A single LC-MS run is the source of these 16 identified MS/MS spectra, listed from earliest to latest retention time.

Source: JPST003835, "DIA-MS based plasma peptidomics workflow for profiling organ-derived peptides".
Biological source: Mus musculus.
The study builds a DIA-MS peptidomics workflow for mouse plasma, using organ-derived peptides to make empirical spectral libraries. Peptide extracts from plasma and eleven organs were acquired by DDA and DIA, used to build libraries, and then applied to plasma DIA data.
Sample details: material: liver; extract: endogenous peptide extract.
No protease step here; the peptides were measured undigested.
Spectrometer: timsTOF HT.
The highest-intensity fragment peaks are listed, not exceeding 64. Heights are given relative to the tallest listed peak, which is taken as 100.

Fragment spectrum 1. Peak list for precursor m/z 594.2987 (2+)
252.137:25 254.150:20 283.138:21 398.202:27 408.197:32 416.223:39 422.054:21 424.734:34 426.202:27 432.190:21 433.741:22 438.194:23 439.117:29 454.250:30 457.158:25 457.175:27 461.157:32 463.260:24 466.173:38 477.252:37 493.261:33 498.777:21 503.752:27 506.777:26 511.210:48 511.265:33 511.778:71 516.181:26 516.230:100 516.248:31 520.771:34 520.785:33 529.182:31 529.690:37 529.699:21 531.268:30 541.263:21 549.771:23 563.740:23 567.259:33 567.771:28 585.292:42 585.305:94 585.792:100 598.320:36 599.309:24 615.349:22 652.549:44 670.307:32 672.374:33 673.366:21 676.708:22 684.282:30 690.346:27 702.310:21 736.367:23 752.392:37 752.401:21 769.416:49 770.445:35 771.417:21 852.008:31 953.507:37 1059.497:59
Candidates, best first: {"KKTEQGPPSSE": "99%"}
PTMs: none | Matched intensity: 31% | Precursor neutral mass: 1186.583 Da
Identified fragments: b8-H2O²⁺ (424.73), b8²⁺ (433.74), b9²⁺ (477.25), y5 (516.23), b10²⁺ (520.77), parent-H2O²⁺ (585.29), parent-NH3²⁺ (585.79), b5-NH3 (598.32), b5 (615.35), b6 (672.37), y7-NH3 (684.28), b7-NH3 (752.39), b7 (769.42), b9 (953.51), y10 (1059.50)

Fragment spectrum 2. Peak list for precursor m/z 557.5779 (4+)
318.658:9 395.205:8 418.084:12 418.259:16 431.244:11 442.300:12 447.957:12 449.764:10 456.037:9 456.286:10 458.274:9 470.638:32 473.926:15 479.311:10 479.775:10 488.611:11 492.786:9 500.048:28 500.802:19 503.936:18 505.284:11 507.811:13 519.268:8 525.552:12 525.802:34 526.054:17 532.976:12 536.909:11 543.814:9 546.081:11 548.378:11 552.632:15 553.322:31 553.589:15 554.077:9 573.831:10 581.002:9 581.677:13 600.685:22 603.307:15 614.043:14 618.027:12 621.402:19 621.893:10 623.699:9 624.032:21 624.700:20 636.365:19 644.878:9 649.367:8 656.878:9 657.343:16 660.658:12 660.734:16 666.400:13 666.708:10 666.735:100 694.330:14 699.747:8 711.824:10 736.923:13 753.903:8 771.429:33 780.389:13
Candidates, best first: {"MVKAKKAAQEQVLNASRARK": "90%"}
PTMs: none | Matched intensity: 18% | Precursor neutral mass: 2226.282 Da
Identified fragments: y8-NH3²⁺ (449.76), y8²⁺ (458.27), y18⁴⁺ (500.05), y9²⁺ (507.81), parent-NH3⁴⁺ (553.32), y17³⁺ (623.70), y11²⁺ (636.37), b12²⁺ (656.88), y18³⁺ (666.40), y14²⁺ (771.43)

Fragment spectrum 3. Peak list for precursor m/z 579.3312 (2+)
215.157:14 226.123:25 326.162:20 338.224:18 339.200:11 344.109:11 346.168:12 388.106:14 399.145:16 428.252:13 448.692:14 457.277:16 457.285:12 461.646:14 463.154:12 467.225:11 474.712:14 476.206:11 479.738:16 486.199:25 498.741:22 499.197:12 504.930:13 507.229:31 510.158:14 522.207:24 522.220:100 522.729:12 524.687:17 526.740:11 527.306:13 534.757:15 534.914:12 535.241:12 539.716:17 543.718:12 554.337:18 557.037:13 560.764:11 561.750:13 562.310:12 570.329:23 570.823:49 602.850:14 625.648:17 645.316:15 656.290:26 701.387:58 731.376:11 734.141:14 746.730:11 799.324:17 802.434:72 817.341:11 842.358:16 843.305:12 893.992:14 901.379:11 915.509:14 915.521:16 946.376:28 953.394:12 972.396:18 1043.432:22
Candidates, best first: {"NKITPIQSKE": "90%"}
PTMs: none | Matched intensity: 23% | Precursor neutral mass: 1156.648 Da
Identified fragments: b3-H2O (338.22), b3-NH3 (339.20), b4 (457.28), b5 (554.34), parent-H2O²⁺ (570.33), parent-NH3²⁺ (570.82), y6 (701.39), y7 (802.43), y8 (915.51)

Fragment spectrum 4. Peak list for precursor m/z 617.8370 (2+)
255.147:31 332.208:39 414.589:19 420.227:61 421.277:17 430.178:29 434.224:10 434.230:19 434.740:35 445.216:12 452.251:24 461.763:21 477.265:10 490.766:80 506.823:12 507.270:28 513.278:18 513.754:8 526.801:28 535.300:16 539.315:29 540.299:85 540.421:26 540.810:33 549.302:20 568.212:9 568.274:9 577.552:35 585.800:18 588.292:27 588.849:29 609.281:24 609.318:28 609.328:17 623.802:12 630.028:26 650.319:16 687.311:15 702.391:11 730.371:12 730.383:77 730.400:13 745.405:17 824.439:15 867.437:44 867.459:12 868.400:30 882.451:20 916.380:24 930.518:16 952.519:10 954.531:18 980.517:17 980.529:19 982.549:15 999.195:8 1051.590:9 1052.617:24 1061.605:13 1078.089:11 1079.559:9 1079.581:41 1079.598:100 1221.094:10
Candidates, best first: {"GSGSRITAHLVH": "90%"}
PTMs: none | Matched intensity: 31% | Precursor neutral mass: 1233.659 Da
Identified fragments: y2 (255.15), b9²⁺ (434.22), b5 (445.22), b10²⁺ (490.77), b11²⁺ (540.30), parent-NH3²⁺ (609.33), a8 (702.39), b8 (730.38), b9 (867.44), b10 (980.53), b11 (1079.60)

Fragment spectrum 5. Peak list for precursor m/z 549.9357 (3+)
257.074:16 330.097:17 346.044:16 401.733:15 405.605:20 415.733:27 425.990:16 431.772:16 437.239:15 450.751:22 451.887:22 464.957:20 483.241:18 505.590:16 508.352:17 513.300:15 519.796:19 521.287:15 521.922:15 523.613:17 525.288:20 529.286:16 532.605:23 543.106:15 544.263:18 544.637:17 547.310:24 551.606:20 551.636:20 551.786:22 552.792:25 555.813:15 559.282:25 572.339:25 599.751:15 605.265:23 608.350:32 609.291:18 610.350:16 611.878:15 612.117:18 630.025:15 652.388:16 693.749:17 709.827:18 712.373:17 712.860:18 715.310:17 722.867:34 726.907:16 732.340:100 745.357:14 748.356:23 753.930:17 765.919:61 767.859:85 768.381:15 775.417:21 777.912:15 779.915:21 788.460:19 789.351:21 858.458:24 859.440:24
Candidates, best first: {"IASGRPYNPSMSRPD": "90%"}
PTMs: none | Matched intensity: 19% | Precursor neutral mass: 1646.785 Da
Identified fragments: parent-NH3³⁺ (544.26), y5 (605.27), y13²⁺ (732.34), y14²⁺ (767.86), y7 (789.35), b8 (859.44)

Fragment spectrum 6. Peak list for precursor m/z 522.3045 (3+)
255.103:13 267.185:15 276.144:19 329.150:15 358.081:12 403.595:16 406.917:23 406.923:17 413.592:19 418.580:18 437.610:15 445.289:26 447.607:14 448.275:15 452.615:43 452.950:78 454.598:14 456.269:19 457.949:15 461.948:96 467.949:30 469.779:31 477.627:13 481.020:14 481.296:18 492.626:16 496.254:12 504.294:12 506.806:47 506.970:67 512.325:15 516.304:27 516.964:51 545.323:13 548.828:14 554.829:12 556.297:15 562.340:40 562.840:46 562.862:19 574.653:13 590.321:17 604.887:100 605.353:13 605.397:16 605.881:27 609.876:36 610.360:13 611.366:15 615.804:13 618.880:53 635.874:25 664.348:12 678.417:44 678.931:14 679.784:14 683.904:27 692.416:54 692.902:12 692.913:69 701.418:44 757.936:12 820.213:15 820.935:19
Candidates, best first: {"GRLTKPERGKLFY": "90%"}
PTMs: none | Matched intensity: 24% | Precursor neutral mass: 1563.892 Da
Identified fragments: y2 (329.15), b8²⁺ (469.78), parent-H2O³⁺ (516.30), b10²⁺ (562.34), b10²⁺ isotope (562.84), b11-H2O²⁺ (609.88), b11-NH3²⁺ (610.36), b11²⁺ (618.88), b12-NH3²⁺ (683.90), b12²⁺ (692.42), b12²⁺ isotope (692.91)

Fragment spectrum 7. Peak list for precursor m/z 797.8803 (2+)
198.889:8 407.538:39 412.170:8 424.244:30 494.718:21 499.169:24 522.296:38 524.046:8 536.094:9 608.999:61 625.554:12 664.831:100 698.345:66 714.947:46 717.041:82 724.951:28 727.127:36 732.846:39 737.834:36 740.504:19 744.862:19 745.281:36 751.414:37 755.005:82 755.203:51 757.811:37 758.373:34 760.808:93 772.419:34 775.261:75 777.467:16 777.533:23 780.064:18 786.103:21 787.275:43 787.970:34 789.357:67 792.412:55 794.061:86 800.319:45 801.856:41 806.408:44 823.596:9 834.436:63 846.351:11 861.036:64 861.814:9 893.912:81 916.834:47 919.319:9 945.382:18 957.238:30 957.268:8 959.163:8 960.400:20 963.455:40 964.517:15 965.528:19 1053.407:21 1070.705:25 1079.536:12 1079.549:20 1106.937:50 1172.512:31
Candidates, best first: {"NSANEDNVTQVRTF": "90%"}
PTMs: none | Matched intensity: 12% | Precursor neutral mass: 1593.746 Da
Identified fragments: b5-NH3 (499.17), y4 (522.30), b7 (745.28), y6 (751.41), parent-NH3²⁺ (789.36), b9 (945.38), y8 (964.52), y9 (1079.55), b11 (1172.51)

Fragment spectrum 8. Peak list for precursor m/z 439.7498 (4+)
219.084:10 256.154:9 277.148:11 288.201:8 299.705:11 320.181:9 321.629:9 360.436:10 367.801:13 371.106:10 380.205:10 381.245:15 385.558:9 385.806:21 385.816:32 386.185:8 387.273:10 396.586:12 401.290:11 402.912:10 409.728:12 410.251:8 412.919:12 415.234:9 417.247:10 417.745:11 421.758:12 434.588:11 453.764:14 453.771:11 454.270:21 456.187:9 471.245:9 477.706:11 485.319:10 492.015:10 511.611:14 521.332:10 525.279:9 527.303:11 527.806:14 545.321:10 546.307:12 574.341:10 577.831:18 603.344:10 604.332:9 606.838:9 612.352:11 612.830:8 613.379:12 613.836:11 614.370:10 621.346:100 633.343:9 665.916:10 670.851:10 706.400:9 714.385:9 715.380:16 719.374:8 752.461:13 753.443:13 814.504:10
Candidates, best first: {"SKLWSTFHRPELVR": "99%"}
PTMs: none | Matched intensity: 29% | Precursor neutral mass: 1754.970 Da
Identified fragments: y9³⁺ (385.56), TFH internal (386.19), y3 (387.27), y7²⁺ (453.76), y8²⁺ (527.30), y8²⁺ isotope (527.81), y9²⁺ (577.83), y10-H2O²⁺ (612.35), y10-NH3²⁺ (612.83), y5 (613.38), y10²⁺ (621.35), y11²⁺ (714.39), y6-NH3 (752.46)

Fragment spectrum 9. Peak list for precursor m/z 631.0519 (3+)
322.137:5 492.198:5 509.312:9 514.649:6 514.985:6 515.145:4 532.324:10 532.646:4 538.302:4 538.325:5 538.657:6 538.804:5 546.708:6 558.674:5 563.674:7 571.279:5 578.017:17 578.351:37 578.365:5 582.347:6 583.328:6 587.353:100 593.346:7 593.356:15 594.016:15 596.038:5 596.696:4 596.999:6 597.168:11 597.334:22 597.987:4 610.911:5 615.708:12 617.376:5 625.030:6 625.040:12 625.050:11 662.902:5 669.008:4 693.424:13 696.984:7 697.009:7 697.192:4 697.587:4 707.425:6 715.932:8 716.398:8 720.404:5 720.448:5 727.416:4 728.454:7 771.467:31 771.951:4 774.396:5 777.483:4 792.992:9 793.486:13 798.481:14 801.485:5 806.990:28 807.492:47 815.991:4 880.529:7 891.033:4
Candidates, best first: {"SAYVARLSARPKIKAFL": "90%"}
PTMs: none | Matched intensity: 24% | Precursor neutral mass: 1890.134 Da
Identified fragments: b3 (322.14), b10²⁺ (538.30), b10²⁺ isotope (538.80), parent-H2O³⁺ (625.04), b13²⁺ (707.43), b14²⁺ (771.47), b15-NH3²⁺ (798.48), b15²⁺ (806.99), b15²⁺ isotope (807.49), b16²⁺ (880.53)

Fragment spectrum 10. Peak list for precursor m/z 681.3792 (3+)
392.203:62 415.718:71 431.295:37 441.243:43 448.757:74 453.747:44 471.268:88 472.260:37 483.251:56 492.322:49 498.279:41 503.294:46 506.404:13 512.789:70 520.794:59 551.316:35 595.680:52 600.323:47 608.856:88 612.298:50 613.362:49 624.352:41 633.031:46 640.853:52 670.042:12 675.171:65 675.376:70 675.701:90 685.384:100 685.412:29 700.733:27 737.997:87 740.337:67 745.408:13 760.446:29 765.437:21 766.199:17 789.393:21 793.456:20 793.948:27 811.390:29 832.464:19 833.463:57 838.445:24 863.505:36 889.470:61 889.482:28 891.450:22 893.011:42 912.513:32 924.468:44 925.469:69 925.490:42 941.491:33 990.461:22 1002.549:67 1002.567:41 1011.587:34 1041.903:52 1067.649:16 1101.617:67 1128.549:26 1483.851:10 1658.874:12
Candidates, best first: {"QEAKTQAALVLGSLEARKE": "90%"}
PTMs: none | Matched intensity: 28% | Precursor neutral mass: 2041.116 Da
Identified fragments: y4 (503.29), b10²⁺ (520.79), y10²⁺ (551.32), y17³⁺ (595.68), b13-NH3²⁺ (640.85), parent-H2O³⁺ (675.38), parent-NH3³⁺ (675.70), y6 (745.41), y15²⁺ (793.46), b8-NH3 (811.39), y7 (832.46), y8 (889.47), y17²⁺ (893.01), b9-NH3 (924.47), b9 (941.49), y9 (1002.55), y10 (1101.62)

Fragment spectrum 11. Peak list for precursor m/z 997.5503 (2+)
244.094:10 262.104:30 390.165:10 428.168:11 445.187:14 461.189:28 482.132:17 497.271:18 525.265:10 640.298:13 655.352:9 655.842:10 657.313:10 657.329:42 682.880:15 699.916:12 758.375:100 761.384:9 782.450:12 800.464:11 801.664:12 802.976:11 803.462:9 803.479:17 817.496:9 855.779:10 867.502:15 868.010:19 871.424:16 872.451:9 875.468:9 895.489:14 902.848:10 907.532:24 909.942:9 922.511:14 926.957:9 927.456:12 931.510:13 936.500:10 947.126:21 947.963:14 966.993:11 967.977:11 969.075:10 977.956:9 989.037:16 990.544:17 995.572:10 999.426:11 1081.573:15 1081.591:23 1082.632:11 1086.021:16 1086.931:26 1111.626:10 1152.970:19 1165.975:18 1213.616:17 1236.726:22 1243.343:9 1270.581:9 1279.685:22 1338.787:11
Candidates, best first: {"KIQASVATNPIITPVAQEN": "90%"}
PTMs: none | Matched intensity: 34% | Precursor neutral mass: 1993.086 Da
Identified fragments: y2-H2O (244.09), y2 (262.10), y3 (390.17), b10-NH3²⁺ (497.27), PVAQE internal (525.27), y6-NH3 (640.30), y6 (657.31), y7 (758.38), b8-NH3 (782.45), b16²⁺ (802.98), b16²⁺ isotope (803.48), b9-H2O (895.49), b18-H2O²⁺ (922.51), b18²⁺ (931.51), parent-NH3²⁺ (989.04), y10 (1081.59), b12 (1236.73)

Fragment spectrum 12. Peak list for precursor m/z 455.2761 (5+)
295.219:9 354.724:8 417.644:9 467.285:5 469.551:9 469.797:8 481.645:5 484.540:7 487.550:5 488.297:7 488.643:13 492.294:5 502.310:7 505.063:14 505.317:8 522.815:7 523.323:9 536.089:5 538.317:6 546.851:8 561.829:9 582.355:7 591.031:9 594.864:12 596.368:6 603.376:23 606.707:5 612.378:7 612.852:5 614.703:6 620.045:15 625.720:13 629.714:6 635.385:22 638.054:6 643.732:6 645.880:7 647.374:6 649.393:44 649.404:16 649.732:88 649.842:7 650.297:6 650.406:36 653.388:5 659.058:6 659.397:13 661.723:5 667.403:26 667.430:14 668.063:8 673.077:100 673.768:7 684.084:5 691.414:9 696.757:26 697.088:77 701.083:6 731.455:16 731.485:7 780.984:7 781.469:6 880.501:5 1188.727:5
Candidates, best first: {"(+42.01)-AAAAASRAVGAKLGLREIRVHL": "90%"}
PTMs: acetylation on the N-terminus | Matched intensity: 41% | Precursor neutral mass: 2271.344 Da
Identified fragments: y9-NH3²⁺ (538.32), y10-NH3²⁺ (594.86), y10²⁺ (603.38), y17³⁺ (625.72), y18³⁺ (649.39), y18³⁺ isotope (649.73), y11²⁺ (667.43), y19³⁺ (673.08), y20³⁺ (696.76), y13²⁺ (731.46), y14²⁺ (780.98), y10-NH3 (1188.73)

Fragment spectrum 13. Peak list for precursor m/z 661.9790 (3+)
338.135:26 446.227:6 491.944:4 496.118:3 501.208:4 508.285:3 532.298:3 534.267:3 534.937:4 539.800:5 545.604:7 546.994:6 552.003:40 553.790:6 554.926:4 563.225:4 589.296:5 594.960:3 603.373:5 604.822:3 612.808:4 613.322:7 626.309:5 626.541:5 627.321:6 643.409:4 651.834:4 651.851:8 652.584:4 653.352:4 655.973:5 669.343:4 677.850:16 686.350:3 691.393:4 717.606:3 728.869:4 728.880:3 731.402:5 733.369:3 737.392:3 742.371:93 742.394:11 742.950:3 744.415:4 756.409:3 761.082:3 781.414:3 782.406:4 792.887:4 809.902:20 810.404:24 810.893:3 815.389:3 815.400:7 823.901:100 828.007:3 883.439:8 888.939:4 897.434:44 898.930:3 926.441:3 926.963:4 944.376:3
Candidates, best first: {"(-17.03)-QFRKTHPDIFTEYFGD": "90%"}
PTMs: cyclisation to pyroglutamate on the N-terminus | Matched intensity: 51% | Precursor neutral mass: 1982.915 Da
Identified fragments: y3 (338.14), b9²⁺ (553.79), b10²⁺ (627.32), parent-H2O³⁺ (655.97), b11-NH3²⁺ (669.34), b11²⁺ (677.85), b12-H2O²⁺ (733.37), b12²⁺ (742.37), b6 (781.41), b13-NH3²⁺ (815.39), b13²⁺ (823.90), b14²⁺ (897.43)

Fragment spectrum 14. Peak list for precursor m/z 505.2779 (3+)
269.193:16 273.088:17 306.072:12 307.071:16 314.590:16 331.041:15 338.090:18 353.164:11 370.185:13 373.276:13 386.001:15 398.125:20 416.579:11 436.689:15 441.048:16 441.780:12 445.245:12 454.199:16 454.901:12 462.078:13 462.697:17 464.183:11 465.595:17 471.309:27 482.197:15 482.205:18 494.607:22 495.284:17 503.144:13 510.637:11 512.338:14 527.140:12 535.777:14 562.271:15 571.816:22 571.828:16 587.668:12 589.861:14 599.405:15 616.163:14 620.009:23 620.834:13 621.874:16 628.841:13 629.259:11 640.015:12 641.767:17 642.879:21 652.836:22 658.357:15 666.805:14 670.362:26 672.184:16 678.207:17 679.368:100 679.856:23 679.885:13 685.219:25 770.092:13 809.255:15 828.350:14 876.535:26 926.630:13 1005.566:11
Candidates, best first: {"GVTNHEFGWLLLK": "99%"}
PTMs: none | Matched intensity: 22% | Precursor neutral mass: 1512.812 Da
Identified fragments: y3 (373.28), TNHE internal (482.20), b10-H2O²⁺ (562.27), y9²⁺ (571.82), y10²⁺ (628.84), y11-H2O²⁺ (670.36), y11²⁺ (679.37), y7 (876.54), y8 (1005.57)

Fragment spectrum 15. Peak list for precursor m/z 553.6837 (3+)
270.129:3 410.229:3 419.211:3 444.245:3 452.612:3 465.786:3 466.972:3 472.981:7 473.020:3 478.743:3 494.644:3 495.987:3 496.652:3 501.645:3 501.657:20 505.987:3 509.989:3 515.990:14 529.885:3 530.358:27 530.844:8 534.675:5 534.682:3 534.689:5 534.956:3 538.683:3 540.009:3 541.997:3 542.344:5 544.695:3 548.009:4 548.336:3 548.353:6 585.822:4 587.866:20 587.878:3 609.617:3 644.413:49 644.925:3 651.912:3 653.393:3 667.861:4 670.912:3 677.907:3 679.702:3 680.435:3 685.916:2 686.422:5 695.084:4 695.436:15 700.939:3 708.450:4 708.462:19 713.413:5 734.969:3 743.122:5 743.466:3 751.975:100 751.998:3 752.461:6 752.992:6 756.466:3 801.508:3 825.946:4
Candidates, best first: {"GVSKLDILYRRLLL": "99%"}
PTMs: none | Matched intensity: 56% | Precursor neutral mass: 1658.029 Da
Identified fragments: SKLD internal (444.25), y12³⁺ (501.66), y8²⁺ (530.36), y13³⁺ (534.68), parent-NH3³⁺ (548.01), y9²⁺ (587.87), y10²⁺ (644.41), y11²⁺ (708.46), b7 (713.41), y12-NH3²⁺ (743.47), y12²⁺ (751.98), y13²⁺ (801.51)

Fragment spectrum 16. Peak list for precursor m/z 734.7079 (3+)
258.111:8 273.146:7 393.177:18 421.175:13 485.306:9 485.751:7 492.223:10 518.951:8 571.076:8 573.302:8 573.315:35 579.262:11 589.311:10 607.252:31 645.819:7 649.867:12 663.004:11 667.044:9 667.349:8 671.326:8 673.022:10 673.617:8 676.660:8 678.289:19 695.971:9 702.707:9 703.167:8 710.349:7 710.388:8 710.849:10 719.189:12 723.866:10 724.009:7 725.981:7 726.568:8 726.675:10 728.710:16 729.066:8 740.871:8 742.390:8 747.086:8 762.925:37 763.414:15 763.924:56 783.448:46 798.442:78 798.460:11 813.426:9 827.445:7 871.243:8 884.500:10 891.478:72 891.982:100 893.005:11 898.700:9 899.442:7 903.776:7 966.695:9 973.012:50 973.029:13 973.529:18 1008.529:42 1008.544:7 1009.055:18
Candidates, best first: {"GEAYWAGGLHLYTPLPFRPG": "90%"}
PTMs: none | Matched intensity: 54% | Precursor neutral mass: 2201.102 Da
Identified fragments: b3 (258.11), a4 (393.18), b4 (421.18), AYWA internal (492.22), y5 (573.32), b5 (607.25), b6 (678.29), parent-H2O³⁺ (728.71), y14²⁺ (762.93), y7 (783.45), y15²⁺ (798.44), y8 (884.50), y16²⁺ (891.48), y16²⁺ isotope (891.98), y17²⁺ (973.01), y18²⁺ (1008.53)